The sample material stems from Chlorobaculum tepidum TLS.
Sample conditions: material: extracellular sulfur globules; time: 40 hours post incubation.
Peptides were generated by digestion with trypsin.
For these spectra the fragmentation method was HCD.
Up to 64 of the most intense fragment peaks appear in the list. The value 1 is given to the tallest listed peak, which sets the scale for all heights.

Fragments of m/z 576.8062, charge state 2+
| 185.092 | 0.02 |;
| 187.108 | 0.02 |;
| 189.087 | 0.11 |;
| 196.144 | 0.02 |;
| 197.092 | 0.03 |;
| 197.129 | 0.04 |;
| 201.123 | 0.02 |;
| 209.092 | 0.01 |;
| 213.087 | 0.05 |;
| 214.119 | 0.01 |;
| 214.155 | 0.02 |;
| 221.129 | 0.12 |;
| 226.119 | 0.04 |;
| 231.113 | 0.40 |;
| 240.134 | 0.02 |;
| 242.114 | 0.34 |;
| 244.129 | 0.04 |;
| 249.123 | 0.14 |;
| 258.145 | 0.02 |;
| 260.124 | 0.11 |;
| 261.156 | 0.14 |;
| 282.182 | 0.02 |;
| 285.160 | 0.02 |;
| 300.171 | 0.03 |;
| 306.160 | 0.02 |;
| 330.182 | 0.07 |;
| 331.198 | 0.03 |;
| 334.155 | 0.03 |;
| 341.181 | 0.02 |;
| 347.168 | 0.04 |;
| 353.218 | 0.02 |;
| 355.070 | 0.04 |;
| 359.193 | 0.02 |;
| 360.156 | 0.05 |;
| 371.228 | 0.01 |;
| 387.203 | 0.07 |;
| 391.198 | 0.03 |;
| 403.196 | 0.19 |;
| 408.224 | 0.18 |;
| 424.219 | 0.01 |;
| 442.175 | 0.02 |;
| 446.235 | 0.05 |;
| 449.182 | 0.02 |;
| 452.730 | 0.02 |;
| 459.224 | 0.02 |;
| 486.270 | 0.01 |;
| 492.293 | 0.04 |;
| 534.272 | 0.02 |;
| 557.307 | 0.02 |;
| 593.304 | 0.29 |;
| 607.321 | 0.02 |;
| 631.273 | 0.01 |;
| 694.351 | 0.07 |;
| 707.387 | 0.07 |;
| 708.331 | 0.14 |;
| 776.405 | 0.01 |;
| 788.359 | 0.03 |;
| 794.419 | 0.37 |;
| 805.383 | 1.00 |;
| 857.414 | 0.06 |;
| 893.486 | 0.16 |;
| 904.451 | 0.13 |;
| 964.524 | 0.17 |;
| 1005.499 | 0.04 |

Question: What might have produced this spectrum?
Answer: STAVSLWFNK
P(correct): 99%
Next best: none found

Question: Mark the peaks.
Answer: 189.09 b2, 240.13 AVS-H2O internal, 242.11 b3-H2O, 244.13 y2-NH3, 258.15 AVS internal, 260.12 b3, 261.16 y2, 331.20 a4, 341.18 b4-H2O, 359.19 b4, 371.23 AVSL internal, 387.20 SLW internal, 391.20 y3-NH3, 408.22 y3, 486.27 VSLW internal, 534.27 SLWF internal, 707.39 y5, 776.41 y6-H2O, 794.42 y6, 893.49 y7, 964.52 y8
Probable second peptide in the scan: FTVPDFVGDR (2+), giving 249.12 b2, 347.17 y3, 446.24 y4, 593.30 y5, 708.33 y6, 805.38 y7, 904.45 y8, 1005.50 y9